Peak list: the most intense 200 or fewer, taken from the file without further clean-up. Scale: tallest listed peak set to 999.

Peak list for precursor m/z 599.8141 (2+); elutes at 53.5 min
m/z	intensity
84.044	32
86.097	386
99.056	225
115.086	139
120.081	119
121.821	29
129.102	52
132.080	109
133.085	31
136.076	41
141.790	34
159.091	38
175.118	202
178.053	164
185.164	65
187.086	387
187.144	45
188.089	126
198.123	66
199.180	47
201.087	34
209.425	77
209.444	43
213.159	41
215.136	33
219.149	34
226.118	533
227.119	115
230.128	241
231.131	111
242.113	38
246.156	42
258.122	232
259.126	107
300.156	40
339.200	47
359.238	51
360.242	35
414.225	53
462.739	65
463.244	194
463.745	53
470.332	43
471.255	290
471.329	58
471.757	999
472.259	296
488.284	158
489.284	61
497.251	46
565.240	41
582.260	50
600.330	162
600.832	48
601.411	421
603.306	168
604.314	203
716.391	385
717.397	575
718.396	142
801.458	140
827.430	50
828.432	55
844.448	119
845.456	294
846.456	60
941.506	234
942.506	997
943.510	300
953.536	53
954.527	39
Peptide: AWPQIDELAR
Conf.: 0.99
Theoretical neutral mass: 1197.6142 Da
Mass error: -0.5 ppm
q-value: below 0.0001
Organism: Amycolatopsis mediterranei
Observed mass: 1197.614 Da
Order taken from the database: A1-W2
Assigned peaks:
- y1 +R, 175.118
- y2 +A, 246.156
- y3 +L, 359.238
- y4 +E, 488.284
- y5 +D, 603.306
- y6 +I, 716.391
- y7 +Q, 844.448
- y8 +P, 941.506
- y8++, 471.255
- b2 +AW, 258.122
- y7-NH3, 827.430
- y8-NH3++, 462.739
- a2, 230.128
- int. PQI, 339.200
- imm(E-H2O), 84.044
- imm(L/I), 86.097
- imm(W), 159.091
- y4 13C, 489.284

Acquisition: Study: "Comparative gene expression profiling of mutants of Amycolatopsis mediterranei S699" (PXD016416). Species sampled: Amycolatopsis mediterranei S699. Conditions of this sample: material: cells. Digested with trypsin. Spectrometer: Q Exactive.